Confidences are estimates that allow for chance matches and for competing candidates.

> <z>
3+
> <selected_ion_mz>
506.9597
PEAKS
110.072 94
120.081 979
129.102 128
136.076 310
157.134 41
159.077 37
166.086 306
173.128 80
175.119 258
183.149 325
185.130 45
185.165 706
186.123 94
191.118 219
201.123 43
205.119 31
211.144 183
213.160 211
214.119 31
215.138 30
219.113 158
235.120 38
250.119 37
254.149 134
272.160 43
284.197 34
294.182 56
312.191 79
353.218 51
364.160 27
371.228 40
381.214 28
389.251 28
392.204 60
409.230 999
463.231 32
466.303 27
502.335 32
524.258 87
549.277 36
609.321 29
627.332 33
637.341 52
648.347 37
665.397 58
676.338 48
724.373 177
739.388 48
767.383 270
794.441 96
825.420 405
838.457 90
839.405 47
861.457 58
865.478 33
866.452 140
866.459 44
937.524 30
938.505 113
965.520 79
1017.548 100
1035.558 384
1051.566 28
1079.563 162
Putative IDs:
#1 VIASLPLTSIDPHR (50%)
#2 VIASLPLTSLDPHR (50%)
Mass alone cannot separate the I and L versions.
Measured neutral mass: 1517.857 Da
Peak assignments under the best match: imm(H) 110.072, IA-CO internal 157.134, AS internal 159.077, SL-CO internal 173.128, y1 175.119, LP-CO internal 183.149, IA internal 185.130, a2 185.165, SL internal 201.123, y3 2+ 205.119, LP internal 211.144, b2 213.160, LT internal 215.138, PH internal 235.120, IAS-H2O internal 254.149, IAS internal 272.160, b3 284.197, PLT-H2O internal 294.182, PLT internal 312.191, b4-H2O 353.218, b4 371.228, y3-NH3 392.204, y3 409.230, IDPH internal 463.231, b5-H2O 466.303, y4 524.258, PLTSID internal 627.332, y5 637.341, y6 724.373, y7 825.420, y8 938.505, y9-H2O 1017.548, y9 1035.558

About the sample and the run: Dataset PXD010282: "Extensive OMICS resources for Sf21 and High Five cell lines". The study covers Spodoptera frugiperda and Trichoplusia ni. Conditions of this sample: strain: Sf21; material: cells; extract: tryptic peptides, high pH reversed-phase prefractionated; method: MaxQuant Andromeda peak list, HCD FTMS. For digestion, trypsin was used. Multiply charged fragments may be listed at their singly charged m/z, since the data were charge-deconvoluted.